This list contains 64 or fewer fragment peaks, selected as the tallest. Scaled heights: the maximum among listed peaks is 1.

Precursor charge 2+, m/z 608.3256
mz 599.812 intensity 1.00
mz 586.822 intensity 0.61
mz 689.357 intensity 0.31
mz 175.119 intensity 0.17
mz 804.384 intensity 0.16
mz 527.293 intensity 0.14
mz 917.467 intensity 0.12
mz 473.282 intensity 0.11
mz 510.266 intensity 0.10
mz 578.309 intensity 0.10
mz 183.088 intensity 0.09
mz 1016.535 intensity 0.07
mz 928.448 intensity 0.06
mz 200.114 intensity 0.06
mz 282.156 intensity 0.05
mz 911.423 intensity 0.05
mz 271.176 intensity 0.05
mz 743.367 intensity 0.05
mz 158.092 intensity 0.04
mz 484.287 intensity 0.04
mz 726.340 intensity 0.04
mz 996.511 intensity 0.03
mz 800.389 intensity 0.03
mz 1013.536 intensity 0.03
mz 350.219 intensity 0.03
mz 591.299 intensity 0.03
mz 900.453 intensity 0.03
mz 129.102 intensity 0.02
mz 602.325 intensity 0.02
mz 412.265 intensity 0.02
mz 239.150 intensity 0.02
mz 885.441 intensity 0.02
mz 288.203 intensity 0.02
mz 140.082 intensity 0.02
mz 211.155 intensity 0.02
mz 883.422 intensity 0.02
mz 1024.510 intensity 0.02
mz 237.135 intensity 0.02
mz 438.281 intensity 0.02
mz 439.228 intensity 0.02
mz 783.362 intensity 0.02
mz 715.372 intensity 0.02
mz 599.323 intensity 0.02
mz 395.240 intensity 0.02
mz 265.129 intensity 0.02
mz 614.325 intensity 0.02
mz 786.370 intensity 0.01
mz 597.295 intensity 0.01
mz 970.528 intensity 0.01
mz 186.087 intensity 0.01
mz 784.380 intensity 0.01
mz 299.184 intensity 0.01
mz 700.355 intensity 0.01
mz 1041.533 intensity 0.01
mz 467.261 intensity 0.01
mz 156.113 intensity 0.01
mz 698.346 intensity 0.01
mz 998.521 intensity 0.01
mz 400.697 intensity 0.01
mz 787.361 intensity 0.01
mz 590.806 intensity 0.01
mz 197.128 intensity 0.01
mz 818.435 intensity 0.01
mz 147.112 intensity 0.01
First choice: (carb)-RVLDSEGQLR
Chance of being right: 0.99
PTMs: carbamylation on the N-terminus; Error: -0.1 ppm; Matched intensity: 70%; Protein: EMILIN-1 (EMILIN1, Q9Y6C2); Location: 503-512; Protein's organism: Homo sapiens; Measured neutral mass: 1214.637 Da
Matched peaks:
| m/z | ion |
|---|---|
| 599.812 | precursor-NH3^2 |
| 689.357 | y6 |
| 175.119 | y1 |
| 804.384 | y7 |
| 527.293 | b4 |
| 917.467 | y8 |
| 473.282 | y4 |
| 510.266 | b4-NH3 |
| 1016.535 | y9 |
| 928.448 | b8 |
| 200.114 | b1 |
| 282.156 | b2-NH3 |
| 911.423 | b8-NH3 |
| 271.176 | y2-NH3 |
| 743.367 | b6 |
| 158.092 | y1-NH3 |
| 726.340 | b6-NH3 |
| 800.389 | b7 |
| 1013.536 | a9 |
| 900.453 | a8 |
| 602.325 | y5 |
| 412.265 | b3 |
| 288.203 | y2 |
| 1024.510 | b9-NH3 |
| 783.362 | b7-NH3 |
| 715.372 | a6 |
| 599.323 | precursor-H2O^2 |
| 395.240 | b3-NH3 |
| 614.325 | b5 |
| 786.370 | y7-H2O |
| 597.295 | b5-NH3 |
| 186.087 | int(GQ) |
| 299.184 | b2 |
| 1041.533 | b9 |
| 998.521 | y9-H2O |
| 400.697 | b7^2 |
| 787.361 | y7-NH3 |

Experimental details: The biological material was derived from Homo sapiens. Cleaved with trypsin. Precursor fragmentation: HCD.